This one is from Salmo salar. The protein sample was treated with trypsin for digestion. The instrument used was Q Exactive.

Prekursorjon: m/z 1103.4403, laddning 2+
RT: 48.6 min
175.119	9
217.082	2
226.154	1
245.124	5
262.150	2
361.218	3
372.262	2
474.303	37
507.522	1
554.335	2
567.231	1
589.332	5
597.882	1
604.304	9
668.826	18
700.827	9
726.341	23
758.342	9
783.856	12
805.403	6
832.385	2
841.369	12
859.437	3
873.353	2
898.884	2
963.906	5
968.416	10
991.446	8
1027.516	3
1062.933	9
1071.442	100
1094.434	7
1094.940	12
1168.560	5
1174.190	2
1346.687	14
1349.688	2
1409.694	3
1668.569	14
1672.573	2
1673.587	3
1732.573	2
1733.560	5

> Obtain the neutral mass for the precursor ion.
In daltons, 2204.866, from (m/z − 1.00728) × 2.

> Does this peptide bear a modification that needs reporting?
Yes. To be listed: oxidation on M10.

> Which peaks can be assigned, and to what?
175.119 → y1
217.082 → b2
245.124 → y2-NH3
262.150 → y2
361.218 → y3
474.303 → y4
589.332 → y5
668.826 → y11-CH4SO²⁺
700.827 → y11²⁺
726.341 → y12-CH4SO²⁺
758.342 → y12²⁺
805.403 → y7
1071.442 → precursor-CH4SO²⁺
1094.434 → precursor-H2O²⁺
1094.940 → precursor-H2O²⁺ iso1
1668.569 → b14-CH4SO
1732.573 → b14

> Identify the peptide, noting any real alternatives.
1. SEEDDDDEYM(ox)RSEDIVSR (prob. 99%)

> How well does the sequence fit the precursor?
The error is +0.4 ppm, given a calculated m/z of 1103.4399.

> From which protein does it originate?
Complement C3 (LOC106595495, A0A1S3QRL5), residues 748 to 765; the same sequence is also encoded elsewhere (other genes: 2).